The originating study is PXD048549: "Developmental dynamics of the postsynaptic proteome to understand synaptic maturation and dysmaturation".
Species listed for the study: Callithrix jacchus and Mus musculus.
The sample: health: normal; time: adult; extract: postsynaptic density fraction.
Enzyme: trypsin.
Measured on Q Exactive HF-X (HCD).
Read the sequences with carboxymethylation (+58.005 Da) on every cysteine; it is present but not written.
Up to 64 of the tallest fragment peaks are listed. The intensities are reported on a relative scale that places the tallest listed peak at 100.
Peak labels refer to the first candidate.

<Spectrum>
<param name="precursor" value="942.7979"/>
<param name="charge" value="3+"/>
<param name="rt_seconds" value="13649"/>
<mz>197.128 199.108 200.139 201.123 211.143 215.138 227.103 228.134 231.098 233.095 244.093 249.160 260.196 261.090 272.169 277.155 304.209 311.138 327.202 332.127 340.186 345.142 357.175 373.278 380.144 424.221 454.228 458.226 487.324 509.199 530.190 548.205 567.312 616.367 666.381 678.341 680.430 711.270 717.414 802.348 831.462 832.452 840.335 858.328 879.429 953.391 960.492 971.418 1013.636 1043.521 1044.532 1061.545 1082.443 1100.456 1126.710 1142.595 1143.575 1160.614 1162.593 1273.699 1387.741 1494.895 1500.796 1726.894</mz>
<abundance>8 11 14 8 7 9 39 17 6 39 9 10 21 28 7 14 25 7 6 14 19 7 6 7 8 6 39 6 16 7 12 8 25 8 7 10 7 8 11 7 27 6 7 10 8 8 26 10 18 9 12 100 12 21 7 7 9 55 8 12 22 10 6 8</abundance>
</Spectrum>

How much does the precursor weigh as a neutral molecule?
The calculation (m/z − 1.00728) × 3 returns 2825.372 Da.

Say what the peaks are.
y2 +LK = 260.20, y3 +I = 373.28, y4 +N = 487.32, y5 +E = 616.37, y6 +T = 717.41, y7 +N = 831.46, y8 +E = 960.49, y9 +T = 1061.55, y10 +V = 1160.61, y11 +L = 1273.70, y12 +N = 1387.74, b2 +CV = 261.09, b3 +A = 332.13, b5 +SE = 548.21, b6 +Y = 711.27, b7 +F = 858.33, b8 +L = 971.42, b9 +E = 1100.46, y10-18 = 1142.60, y10-17 = 1143.58, b5-18 = 530.19, b9-18 = 1082.44, a2 = 233.10, int(EP-28) = 199.11, int(IN-28) = 200.14, int(VT) = 201.12, int(EP) = 227.10, int(IN) = 228.13, int(TE) = 231.10, int(EN) = 244.09, int(YF) = 311.14, int(NLV) = 327.20, int(LEP) = 340.19, int(TEN) = 345.14, int(EIN) = 357.18, int(SEY) = 380.14, int(YFL) = 424.22, int(PEIN) = 454.23, int(TENI) = 458.23, int(PEINL) = 567.31, int(PEINLV) = 666.38

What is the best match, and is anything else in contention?
* CVASEYFLEPEINLVTENTENILK, probability 0.99